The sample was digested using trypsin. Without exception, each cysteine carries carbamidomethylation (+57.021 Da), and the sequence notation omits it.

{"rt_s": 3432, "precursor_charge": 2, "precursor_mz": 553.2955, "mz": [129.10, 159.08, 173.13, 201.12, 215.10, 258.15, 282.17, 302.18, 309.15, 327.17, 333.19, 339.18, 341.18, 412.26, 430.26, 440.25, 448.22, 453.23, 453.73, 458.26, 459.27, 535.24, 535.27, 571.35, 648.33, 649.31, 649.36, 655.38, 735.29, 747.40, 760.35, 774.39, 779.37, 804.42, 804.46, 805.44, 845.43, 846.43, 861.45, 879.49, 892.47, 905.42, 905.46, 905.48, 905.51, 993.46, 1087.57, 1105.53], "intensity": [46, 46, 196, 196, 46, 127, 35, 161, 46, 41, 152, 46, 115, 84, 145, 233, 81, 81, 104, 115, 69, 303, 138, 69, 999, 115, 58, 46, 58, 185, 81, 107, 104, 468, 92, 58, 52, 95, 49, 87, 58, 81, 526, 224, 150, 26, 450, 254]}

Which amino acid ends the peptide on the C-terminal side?
Arginine, written R.

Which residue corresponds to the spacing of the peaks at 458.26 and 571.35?
Observed 113.09, residue mass 113.08, matched to leucine or isoleucine (L/I).

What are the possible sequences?
SLTGVISDASR
How sure: high, 99%

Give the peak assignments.
173.13 [a2]; 201.12 [b2]; 302.18 [b3]; 333.19 [y3]; 341.18 [b4-H2O]; 440.25 [b5-H2O]; 448.22 [y4]; 453.23 [y9²⁺]; 458.26 [b5]; 535.24 [y5]; 571.35 [b6]; 648.33 [y6]; 747.40 [y7]; 804.42 [y8]; 905.46 [y9]